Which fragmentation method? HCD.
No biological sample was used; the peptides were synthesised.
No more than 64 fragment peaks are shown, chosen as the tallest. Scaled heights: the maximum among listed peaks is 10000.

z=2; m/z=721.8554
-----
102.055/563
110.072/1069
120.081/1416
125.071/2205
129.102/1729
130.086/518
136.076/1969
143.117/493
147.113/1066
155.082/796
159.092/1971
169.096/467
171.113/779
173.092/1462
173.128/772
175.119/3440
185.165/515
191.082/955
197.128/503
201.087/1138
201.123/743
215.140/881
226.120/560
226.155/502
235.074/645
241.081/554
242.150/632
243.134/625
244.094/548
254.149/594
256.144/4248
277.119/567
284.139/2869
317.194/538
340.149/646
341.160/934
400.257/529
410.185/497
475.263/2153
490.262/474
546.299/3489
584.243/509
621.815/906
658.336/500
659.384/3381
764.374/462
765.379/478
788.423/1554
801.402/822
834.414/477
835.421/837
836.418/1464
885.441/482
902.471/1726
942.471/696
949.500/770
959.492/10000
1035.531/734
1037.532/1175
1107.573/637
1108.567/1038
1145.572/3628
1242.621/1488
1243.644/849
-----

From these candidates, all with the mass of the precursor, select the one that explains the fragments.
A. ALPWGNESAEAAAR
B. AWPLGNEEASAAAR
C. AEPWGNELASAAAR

(C)
b and y ion matches: 2 for A, 4 for B and 12 for C.

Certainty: 99%
Identified fragments: {"175.119": "y1", "317.194": "y3", "475.263": "y5", "546.299": "y6", "659.384": "y7", "788.423": "y8", "902.471": "y9", "959.492": "y10", "1145.572": "y11", "1242.621": "y12", "621.815": "y12(2+)", "201.087": "b2", "885.441": "y9-NH3", "942.471": "y10-NH3", "173.092": "a2", "215.140": "int(EL-CO)", "243.134": "int(EL)", "244.094": "int(NE)", "256.144": "int(PW-CO)", "284.139": "int(PW)", "341.160": "int(PWG)", "584.243": "int(PWGNE)", "102.055": "immonium E", "159.092": "immonium W"}